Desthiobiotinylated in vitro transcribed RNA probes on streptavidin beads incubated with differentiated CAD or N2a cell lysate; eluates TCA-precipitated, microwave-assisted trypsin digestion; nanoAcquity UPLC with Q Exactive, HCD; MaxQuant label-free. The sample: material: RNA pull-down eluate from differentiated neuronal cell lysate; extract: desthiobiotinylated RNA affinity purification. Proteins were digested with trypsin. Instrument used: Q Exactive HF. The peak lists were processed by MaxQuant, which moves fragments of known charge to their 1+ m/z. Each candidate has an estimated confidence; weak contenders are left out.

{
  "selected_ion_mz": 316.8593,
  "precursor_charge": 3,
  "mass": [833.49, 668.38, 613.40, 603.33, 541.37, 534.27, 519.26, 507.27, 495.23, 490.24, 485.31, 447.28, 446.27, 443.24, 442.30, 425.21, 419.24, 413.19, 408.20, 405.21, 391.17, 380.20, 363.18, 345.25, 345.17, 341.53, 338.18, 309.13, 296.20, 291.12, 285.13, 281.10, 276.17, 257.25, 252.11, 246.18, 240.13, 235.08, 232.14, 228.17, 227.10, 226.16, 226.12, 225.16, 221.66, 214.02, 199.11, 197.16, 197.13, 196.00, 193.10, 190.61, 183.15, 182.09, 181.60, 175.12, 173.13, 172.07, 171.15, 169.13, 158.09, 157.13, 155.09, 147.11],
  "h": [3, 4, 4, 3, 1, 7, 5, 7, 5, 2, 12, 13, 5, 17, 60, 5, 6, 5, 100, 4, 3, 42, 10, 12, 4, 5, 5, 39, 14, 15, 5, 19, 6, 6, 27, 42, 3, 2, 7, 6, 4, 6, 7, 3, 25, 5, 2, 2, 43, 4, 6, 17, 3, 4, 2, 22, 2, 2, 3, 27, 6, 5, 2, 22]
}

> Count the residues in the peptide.
The peptide is 9 residues long.

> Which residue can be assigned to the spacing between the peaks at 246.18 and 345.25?
Observed 99.07, residue mass 99.07, matched to valine (V).

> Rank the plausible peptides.
HNGVVPVVK [99%]

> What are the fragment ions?
147.11 is y1, 246.18 is y2, 345.25 is y3, 442.30 is y4, 221.66 is y4(2+), 541.37 is y5, 252.11 is b2, 309.13 is b3, 408.20 is b4, 507.27 is b5, 228.17 is y2-H2O, 235.08 is b2-NH3, 291.12 is b3-H2O, 391.17 is b4-NH3, 490.24 is b5-NH3, 380.20 is a4, 169.13 is internal-VP-CO, 172.07 is internal-NG, 197.13 is internal-VP, 296.20 is internal-VVP

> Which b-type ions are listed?
b2, b3, b4 and b5.

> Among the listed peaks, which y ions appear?
y1, y2, y3, y4 and y5.